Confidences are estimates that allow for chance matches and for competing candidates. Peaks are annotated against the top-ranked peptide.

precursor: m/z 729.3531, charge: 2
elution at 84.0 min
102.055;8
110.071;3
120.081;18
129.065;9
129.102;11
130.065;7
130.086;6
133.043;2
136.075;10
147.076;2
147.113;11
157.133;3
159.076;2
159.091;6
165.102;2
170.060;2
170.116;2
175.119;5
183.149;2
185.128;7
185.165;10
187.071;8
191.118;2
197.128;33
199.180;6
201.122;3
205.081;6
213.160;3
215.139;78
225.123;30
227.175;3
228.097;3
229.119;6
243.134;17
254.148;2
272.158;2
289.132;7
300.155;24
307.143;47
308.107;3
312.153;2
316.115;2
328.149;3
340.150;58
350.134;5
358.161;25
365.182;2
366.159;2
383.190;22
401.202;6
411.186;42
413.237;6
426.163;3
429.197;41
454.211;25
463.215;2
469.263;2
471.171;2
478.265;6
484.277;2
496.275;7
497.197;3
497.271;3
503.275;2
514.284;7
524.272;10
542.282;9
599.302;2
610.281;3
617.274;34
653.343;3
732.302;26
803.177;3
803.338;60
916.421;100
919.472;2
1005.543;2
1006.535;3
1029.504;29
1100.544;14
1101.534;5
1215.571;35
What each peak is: 147.11 -> y1 +K, 307.14 -> y2 +C(+57.02), 454.21 -> y3 +F, 617.27 -> y4 +Y, 732.30 -> y5 +D, 803.34 -> y6 +A, 916.42 -> y7 +L, 1029.50 -> y8 +I, 1100.54 -> y9 +A, 1215.57 -> y10 +D, 243.13 -> b2 +EI, 358.16 -> b3 +D, 429.20 -> b4 +A, 542.28 -> b5 +I, 129.10 -> y1-H2O, 130.09 -> y1-NH3, 289.13 -> y2-H2O, 225.12 -> b2-H2O, 340.15 -> b3-H2O, 411.19 -> b4-H2O, 524.27 -> b5-H2O, 102.06 -> a1, 215.14 -> a2, 401.20 -> a4, 514.28 -> a5, 157.13 -> int AI-CO, 159.08 -> int DA-CO, 185.13 -> int AI, 187.07 -> int DA, 199.18 -> int IL-CO, 201.12 -> int ID-CO, 227.18 -> int IL, 229.12 -> int ID, 300.16 -> int IDA, 308.11 -> int FC(+57.02), 350.13 -> int ADY, 413.24 -> int IDAI, 426.16 -> int DYF, 463.22 -> int LADY, 471.17 -> int YFC(+57.02), 120.08 -> F immonium, 133.04 -> C(cam) immonium, 136.08 -> Y immonium
Best hit: EIDAILADYFC(+57.02)K
Conf.: almost certain
Modifications: carbamidomethylation on C11
Intensity explained: 83%
Backbone bonds with an ion: 10 of 11
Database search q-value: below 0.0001
Order not fixed by the main ion series: E1-I2

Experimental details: The sample was taken from Nasonia vitripennis. Enzyme: trypsin. The data come from Q Exactive HF.